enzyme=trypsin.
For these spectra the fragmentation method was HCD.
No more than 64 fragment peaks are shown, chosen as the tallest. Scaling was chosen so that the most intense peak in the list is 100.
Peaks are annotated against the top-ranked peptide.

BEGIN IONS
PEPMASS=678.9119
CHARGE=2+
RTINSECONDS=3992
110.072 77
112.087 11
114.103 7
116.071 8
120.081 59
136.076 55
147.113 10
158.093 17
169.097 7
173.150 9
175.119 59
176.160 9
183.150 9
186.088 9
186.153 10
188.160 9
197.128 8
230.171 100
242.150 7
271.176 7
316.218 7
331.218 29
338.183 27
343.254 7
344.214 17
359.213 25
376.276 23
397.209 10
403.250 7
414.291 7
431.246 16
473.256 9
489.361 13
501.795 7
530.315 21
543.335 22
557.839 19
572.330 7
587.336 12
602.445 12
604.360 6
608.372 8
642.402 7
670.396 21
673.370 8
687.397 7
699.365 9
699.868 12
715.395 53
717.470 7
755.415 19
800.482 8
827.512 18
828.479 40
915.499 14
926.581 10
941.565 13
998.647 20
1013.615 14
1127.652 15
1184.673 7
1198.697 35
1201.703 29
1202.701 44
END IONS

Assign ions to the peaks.
112.087 Imm-R-NH3, 158.093 y1-NH3, 175.119 y1, 230.171 tag ion, 271.176 y2-NH3, 316.218 a1, 344.214 b1, 403.250 a2, 431.246 b2, 530.315 b3, 587.336 b4, 670.396 prec-NH3 2+, 687.397 a5, 715.395 b5, 800.482 a6, 827.512 y7, 828.479 b6, 926.581 y8, 941.565 b7, 1013.615 y9

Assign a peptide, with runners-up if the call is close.
[TMT6plex]-NSVGQLIQLR
Assignment confidence: 0.99
Alternatives: n/a

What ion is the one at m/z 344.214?
That peak, m/z 344.214, is b1: the first residue (N), charge 1+.

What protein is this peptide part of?
DNA-directed RNA polymerase II subunit RPB1 (Polr2A, P04052), residues 873 to 882 (shared; other genes: 1).